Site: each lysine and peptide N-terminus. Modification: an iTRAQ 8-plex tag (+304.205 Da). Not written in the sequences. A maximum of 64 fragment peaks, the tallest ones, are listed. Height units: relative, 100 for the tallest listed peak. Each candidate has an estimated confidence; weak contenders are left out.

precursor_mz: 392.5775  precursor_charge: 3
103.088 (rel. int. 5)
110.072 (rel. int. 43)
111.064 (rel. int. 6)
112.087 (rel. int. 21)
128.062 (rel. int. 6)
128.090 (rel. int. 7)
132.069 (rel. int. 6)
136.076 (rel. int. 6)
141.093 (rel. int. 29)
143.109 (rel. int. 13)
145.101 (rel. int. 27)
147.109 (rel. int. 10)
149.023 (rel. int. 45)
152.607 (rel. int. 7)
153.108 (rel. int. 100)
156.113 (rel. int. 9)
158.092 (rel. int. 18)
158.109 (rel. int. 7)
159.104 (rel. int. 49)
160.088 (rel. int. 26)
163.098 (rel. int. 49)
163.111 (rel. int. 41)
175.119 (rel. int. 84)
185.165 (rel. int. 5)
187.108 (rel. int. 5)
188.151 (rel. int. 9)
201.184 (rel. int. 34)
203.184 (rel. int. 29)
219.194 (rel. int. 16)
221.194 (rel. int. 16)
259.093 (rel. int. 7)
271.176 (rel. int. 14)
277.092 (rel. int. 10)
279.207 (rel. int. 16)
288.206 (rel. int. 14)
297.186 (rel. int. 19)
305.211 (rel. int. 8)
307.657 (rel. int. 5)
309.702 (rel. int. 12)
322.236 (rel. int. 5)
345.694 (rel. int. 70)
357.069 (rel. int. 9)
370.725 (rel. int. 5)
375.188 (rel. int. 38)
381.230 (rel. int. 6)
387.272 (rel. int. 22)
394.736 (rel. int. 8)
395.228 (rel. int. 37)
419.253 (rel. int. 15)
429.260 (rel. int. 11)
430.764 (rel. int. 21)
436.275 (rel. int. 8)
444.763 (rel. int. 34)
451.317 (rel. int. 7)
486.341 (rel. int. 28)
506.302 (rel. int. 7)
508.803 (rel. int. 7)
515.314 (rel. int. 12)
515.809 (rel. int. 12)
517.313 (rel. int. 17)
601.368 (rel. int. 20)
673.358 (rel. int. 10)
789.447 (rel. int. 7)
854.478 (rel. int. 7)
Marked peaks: {"y1": 175.119, "y2": 288.206, "y3": 387.272, "y4": 486.341, "y5": 601.368, "b1": 419.253, "b3++": 345.694, "b4": 789.447, "b4++": 395.228, "b5++": 444.763, "y1-NH3": 158.092, "y2-NH3": 271.176, "y6-NH3++": 370.725, "b3-NH3": 673.358, "Imm-R-NH3": 112.087, "whole tag": 305.211}
Best match: NRDVVLR
Estimated probability: 99%
Runners-up: none
Elemental formula: C43[13C]7H90N17[15N]O14 | Mass error: +1.5 ppm | Residues whose order the peaks leave open: none

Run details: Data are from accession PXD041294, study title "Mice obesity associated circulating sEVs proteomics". Conditions of this sample: organism: Mus musculus; strain: C57BL/6; material: circulating small extracellular vesicles from blood; extract: ultracentrifugation-purified small extracellular vesicles, tryptic peptides; diet: control diet and high fat diet samples mixed (iTRAQ). Enzymatic digestion was performed using trypsin. Measurements were performed with Q Exactive as the instrument.